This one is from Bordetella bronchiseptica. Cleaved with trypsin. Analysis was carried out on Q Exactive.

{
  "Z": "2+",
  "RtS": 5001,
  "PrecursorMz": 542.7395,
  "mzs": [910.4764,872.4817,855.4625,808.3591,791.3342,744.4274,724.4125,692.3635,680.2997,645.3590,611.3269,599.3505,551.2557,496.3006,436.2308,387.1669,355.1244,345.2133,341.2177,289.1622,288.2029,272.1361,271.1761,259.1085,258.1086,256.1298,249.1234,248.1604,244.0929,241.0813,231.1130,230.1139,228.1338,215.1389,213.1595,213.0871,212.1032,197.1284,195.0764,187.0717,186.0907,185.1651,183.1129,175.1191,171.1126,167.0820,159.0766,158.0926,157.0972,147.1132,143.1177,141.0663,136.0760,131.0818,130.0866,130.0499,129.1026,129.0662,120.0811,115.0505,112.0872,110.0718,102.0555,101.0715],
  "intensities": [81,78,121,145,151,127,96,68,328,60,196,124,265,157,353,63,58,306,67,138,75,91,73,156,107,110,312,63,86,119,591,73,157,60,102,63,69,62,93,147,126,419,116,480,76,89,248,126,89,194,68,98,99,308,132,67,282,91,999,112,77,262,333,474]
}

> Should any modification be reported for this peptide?
No, nothing to report.

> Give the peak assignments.
175.1191,y1
289.1622,y2
436.2308,y3
551.2557,y4
680.2997,y5
808.3591,y6
158.0926,y1-NH3
272.1361,y2-NH3
791.3342,y6-NH3
259.1085,b2-H2O
387.1669,b3-H2O
102.0555,a1
249.1234,a2
101.0715,immonium Q
112.0872,immonium R-NH3
120.0811,immonium F

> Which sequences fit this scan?
EFQEDFNR
How sure: confident, 99%
Further peaks fit a co-eluting peptide: GGEGTQDAGEIDAHLR/3 at m/z 542.59, with b2 115.0505, b3 244.0929, y2 288.2029, y4 496.3006, y5 611.3269, y6 724.4125, y8 910.4764